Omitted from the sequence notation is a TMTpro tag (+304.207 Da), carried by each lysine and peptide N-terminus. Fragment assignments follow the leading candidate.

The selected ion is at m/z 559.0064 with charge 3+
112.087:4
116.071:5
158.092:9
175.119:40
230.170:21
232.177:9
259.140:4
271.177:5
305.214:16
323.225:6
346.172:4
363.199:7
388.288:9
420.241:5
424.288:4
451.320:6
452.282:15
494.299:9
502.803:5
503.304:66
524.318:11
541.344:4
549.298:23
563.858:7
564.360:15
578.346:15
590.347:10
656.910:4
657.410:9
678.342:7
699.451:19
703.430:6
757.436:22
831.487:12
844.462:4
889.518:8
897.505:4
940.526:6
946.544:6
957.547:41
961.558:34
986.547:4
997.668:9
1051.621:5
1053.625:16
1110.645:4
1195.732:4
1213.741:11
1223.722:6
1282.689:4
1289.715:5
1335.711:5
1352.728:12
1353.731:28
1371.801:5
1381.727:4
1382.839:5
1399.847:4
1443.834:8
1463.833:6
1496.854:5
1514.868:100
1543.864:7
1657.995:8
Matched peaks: imm R-NH3 112.087; y1-NH3 158.092; y1 175.119; y2-NH3 259.140; cleaved tag 305.214; y3-NH3 346.172; y3 363.199; a1 424.288; b1 452.282; y5 549.298; b4 2+ 563.858; b6 2+ 656.910; y6 678.342; b3 997.668; y7 1110.645; b5-H2O 1195.732; b5 1213.741; y8 1223.722; b7 1399.847
Candidates: {"FLKESVSTR": 0.99}
PTMs: only the fixed ones
Monoisotopic mass: 1673.9962 Da
Bonds covered: 8 of 8
Protein match: Laminin subunit alpha-1 (Lama1, P19137)
Protein's organism: Mus musculus
Observed mass: 1673.997 Da

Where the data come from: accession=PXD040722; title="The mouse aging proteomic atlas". The material is from Mus musculus. Sample conditions: strain: C57BL/6J; genotype: wild type; mixed in run: ages 6, 15, 24 and 30 months. Proteolysis: trypsin. Run on Orbitrap Fusion Lumos.